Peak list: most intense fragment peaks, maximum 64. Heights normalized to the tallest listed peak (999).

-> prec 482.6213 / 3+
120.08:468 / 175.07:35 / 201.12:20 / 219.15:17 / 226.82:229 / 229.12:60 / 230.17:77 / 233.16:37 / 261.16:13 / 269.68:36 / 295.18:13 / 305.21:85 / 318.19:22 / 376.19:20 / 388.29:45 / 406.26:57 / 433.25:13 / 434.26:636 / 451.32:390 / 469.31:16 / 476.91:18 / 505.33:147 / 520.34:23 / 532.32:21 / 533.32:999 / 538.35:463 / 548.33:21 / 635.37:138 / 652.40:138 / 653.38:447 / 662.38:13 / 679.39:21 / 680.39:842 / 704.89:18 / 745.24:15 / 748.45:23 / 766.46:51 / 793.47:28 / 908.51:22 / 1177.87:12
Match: [+304.2071]-EVFLDSK[+304.2071] 99%
Mods: a TMTpro tag on the N-terminus and a TMTpro tag on K7
Elemental formula: C54[13C]14H110N10[15N]4O19
Theoretical neutral mass: 1444.8423 Da
Precursor error: -0.1 ppm
Explained intensity: 90%
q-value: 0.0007
Measured neutral mass: 1444.842 Da
Marked peaks:
120.08  imm(F)
201.12  int LD-CO
229.12  int LD
233.16  int FL-CO
261.16  int FL
269.68  y2++
305.21  tag ion
318.19  y3-H2O++
376.19  int FLD
406.26  a1+
434.26  b1+
451.32  y1+
505.33  a2+
520.34  y2-H2O+
533.32  b2+
538.35  y2+
635.37  y3-H2O+
652.40  a3+
653.38  y3+
662.38  b3-H2O+
680.39  b3+
748.45  y4-H2O+
766.46  y4+
793.47  b4+
908.51  b5+

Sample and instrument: Proteins were digested with trypsin. The instrument in this experiment was Orbitrap Fusion Lumos.